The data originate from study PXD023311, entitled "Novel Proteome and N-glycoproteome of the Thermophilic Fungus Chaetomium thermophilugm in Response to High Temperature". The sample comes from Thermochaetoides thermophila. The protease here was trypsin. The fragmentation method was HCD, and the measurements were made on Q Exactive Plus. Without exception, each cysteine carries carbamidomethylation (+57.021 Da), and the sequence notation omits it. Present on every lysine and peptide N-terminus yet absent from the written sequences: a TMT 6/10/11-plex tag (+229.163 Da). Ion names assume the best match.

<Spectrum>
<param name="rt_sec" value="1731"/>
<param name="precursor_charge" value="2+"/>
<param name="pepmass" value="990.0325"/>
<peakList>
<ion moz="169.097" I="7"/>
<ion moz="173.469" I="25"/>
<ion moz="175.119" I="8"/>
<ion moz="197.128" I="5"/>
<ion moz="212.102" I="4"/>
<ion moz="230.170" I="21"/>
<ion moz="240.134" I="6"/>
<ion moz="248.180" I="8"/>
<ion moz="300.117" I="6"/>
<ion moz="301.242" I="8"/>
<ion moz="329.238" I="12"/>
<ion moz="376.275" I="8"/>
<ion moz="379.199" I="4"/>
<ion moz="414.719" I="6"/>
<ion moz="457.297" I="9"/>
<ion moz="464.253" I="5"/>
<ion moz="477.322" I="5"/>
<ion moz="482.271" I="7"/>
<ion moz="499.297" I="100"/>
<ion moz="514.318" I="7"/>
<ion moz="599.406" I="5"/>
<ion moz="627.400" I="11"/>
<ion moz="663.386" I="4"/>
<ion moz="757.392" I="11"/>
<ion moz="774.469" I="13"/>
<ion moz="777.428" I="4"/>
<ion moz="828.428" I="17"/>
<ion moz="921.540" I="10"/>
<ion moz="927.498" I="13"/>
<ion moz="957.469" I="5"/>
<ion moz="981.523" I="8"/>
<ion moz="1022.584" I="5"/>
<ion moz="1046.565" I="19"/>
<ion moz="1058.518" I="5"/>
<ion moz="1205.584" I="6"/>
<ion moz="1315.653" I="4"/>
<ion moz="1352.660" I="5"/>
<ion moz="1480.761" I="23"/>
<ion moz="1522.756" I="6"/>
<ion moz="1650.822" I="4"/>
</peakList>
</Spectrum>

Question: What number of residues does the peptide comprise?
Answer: Number of residues: 16.

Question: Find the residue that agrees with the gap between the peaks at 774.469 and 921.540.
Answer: A difference of 147.071 is observed; it matches phenylalanine (F), residue mass 147.068.

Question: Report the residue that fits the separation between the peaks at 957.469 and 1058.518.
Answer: Between the peaks lies a gap of 101.049, matching threonine (T), for which the residue mass is 101.048.

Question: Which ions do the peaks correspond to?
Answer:
499.30,y4
1480.76,b12
230.17,cleaved tag
774.47,b5
329.24,b1
627.40,b4
921.54,b6
457.30,b2
175.12,y1
981.52,prec-NH3²⁺
301.24,a1
482.27,y4-NH3
514.32,b3
1205.58,y11
1522.76,y14
1352.66,y12
957.47,y9
1058.52,y10
1022.58,b7
599.41,a4
212.10,PN internal
1650.82,y15

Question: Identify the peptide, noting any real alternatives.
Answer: {"VQGLFFTGANTDPNIR": "99%"}

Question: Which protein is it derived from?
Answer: Pyridoxamine 5'-phosphate oxidase Alr4036 family FMN-binding domain-containing protein (CTHT_0030110, G0S3P3, Chaetomium thermophilum), residues 101 to 116.

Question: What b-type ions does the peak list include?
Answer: b1, b2, b3, b4, b5, b6, b7 and b12.